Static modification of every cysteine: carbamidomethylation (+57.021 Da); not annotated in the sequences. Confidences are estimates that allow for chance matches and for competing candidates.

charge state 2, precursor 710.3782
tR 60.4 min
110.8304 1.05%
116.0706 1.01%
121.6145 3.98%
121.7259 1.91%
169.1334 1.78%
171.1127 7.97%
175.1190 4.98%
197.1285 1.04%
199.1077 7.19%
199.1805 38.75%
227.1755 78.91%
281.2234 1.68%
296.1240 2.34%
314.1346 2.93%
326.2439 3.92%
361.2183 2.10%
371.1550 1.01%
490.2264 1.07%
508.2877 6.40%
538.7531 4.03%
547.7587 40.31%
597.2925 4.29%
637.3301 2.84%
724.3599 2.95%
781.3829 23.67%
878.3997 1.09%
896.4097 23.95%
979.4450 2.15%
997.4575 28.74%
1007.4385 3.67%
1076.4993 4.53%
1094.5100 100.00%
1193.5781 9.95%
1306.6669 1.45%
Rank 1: ILVPTDGSEFSVR (0.99)
Modified residues: none
Calculated mass: 1418.7405 Da
Error: +0.9 ppm
Matched intensity: 97%
Cleavages seen: 11 of 12
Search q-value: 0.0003
Neutral mass: 1418.742 Da
Stretches of unproven order: S11-V12
Fragment ions:
110.8304 1.05% "unknown"
116.0706 1.01% "unknown"
121.6145 3.98% "unknown"
121.7259 1.91% "unknown"
169.1334 1.78% "internal VP-CO"
171.1127 7.97% "internal PT-CO"
175.1190 4.98% "y1"
197.1285 1.04% "internal VP"
199.1077 7.19% "internal PT"
199.1805 38.75% "a2"
227.1755 78.91% "b2"
281.2234 1.68% "unknown"
296.1240 2.34% "internal PTD-H2O"
314.1346 2.93% "internal PTD"
326.2439 3.92% "b3"
361.2183 2.10% "y3"
371.1550 1.01% "internal PTDG"
490.2264 1.07% "y9-H2O++"
508.2877 6.40% "y4"
538.7531 4.03% "y10-H2O++"
547.7587 40.31% "y10++"
597.2925 4.29% "y11++"
637.3301 2.84% "y5"
724.3599 2.95% "y6"
781.3829 23.67% "y7"
878.3997 1.09% "y8-H2O"
896.4097 23.95% "y8"
979.4450 2.15% "y9-H2O"
997.4575 28.74% "y9"
1007.4385 3.67% "unknown"
1076.4993 4.53% "y10-H2O"
1094.5100 100.00% "y10"
1193.5781 9.95% "y11"
1306.6669 1.45% "y12"

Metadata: Enzyme: trypsin. The instrument in this experiment was Orbitrap Exploris 480; ions were fragmented by HCD.